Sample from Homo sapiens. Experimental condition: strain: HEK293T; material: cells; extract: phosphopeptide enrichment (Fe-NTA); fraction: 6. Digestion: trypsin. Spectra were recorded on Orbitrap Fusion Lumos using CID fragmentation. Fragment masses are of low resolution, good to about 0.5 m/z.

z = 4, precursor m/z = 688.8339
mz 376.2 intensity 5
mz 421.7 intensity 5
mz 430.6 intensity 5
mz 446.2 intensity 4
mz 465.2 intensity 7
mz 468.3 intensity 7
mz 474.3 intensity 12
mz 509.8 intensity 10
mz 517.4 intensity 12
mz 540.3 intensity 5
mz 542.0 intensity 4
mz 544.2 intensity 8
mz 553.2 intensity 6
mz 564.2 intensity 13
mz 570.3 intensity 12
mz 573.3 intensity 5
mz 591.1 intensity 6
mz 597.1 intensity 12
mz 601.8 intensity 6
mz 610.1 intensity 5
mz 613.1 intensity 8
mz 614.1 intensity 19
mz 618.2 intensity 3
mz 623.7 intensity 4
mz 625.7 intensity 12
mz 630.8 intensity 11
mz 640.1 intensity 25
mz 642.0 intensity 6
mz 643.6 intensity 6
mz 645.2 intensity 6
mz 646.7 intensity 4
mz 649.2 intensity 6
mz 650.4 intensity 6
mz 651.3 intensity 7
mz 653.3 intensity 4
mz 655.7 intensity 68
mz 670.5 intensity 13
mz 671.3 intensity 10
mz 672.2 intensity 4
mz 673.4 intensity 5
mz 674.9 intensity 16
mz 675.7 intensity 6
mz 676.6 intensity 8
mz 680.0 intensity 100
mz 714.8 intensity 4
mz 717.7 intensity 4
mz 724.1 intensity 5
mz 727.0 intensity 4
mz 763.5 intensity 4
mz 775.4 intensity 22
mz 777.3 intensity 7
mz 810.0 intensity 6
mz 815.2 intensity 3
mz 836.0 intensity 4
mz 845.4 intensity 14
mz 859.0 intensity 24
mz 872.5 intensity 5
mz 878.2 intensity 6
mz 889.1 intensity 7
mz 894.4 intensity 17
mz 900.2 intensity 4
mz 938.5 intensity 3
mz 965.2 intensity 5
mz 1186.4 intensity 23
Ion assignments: [(468.3, "y4"), (570.3, "y10²⁺"), (614.1, "y11²⁺ +S"), (670.5, "y12²⁺ +L"), (727.0, "y13²⁺ +L"), (775.4, "y14²⁺ +P"), (517.4, "y14³⁺"), (859.0, "y15²⁺ +S[+79.9663]"), (625.7, "y17³⁺ +SA"), (446.2, "b2 +[+229.1629]-ES"), (777.3, "b5 +PFS"), (836.0, "b14²⁺"), (810.0, "y15-H3PO4²⁺"), (845.4, "y16-H3PO4²⁺"), (889.1, "y17-H3PO4²⁺"), (655.7, "y19-H3PO4³⁺"), (894.4, "y16²⁺ or b16-H3PO4²⁺")]
First choice: [+229.1629]-ESPFSTSAS[+79.9663]PLLSGSQHFDVPPR
ID confidence: 40%
Next best: [+229.1629]-ESPFSTS[+79.9663]ASPLLSGSQHFDVPPR (25%); [+229.1629]-ESPFST[+79.9663]SASPLLSGSQHFDVPPR (15%); [+229.1629]-ESPFS[+79.9663]TSASPLLSGSQHFDVPPR (10%)
Same sequence; the site is what is uncertain.
From protein: Exportin-1 (XPO1, O14980)